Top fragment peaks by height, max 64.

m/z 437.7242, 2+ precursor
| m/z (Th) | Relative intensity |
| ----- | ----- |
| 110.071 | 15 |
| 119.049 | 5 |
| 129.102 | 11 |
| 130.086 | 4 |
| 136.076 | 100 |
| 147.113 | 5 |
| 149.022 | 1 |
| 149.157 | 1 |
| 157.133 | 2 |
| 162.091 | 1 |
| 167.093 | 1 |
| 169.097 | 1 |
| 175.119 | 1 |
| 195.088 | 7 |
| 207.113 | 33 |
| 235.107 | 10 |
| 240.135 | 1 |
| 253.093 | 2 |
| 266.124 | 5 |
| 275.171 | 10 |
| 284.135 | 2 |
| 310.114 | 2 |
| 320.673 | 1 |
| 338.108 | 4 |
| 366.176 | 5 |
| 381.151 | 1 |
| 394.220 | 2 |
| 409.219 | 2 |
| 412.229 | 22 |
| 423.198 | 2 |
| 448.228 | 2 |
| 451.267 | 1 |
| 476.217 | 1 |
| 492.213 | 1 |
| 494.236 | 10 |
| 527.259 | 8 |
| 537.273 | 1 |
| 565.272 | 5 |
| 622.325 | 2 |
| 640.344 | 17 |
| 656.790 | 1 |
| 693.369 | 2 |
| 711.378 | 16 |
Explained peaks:
m/z 110.07: imm(H)
m/z 129.10: y1-H2O
m/z 130.09: y1-NH3
m/z 136.08: imm(Y)
m/z 147.11: y1
m/z 167.09: int HG-CO
m/z 195.09: int HG
m/z 207.11: a2
m/z 235.11: b2
m/z 253.09: int DH
m/z 266.12: int HGA
m/z 275.17: y3
m/z 310.11: int DHG
m/z 320.67: y6^2
m/z 366.18: int LDH
m/z 381.15: int DHGA
m/z 394.22: y4-H2O
m/z 412.23: y4
m/z 423.20: int LDHG
m/z 527.26: y5
m/z 622.33: y6-H2O
m/z 640.34: y6
m/z 693.37: y7-H2O
m/z 711.38: y7
Shortlist:
* YALDHGAK, 99%
Precursor mass error: -0.7 ppm | Explained intensity: 86% | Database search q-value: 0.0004 | Source protein: Phosphoglycerate kinase (pgk-1, P38667) | Location: 50-57 | Organism: Neurospora crassa | Precursor neutral mass: 873.434 Da | Residues whose order the peaks leave open: G6-A7

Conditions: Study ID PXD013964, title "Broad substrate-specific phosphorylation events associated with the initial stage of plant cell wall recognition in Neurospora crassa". Source species: Neurospora crassa. The sample: strain: FGSC 2489; genotype: wild type; medium: Vogel's salts, pre-grown on 2% sucrose; treatment: glucomannodextrins; dose: 2 mM; time: 2 minute. Digestion enzyme: trypsin. Measurements were performed with Q Exactive as the instrument.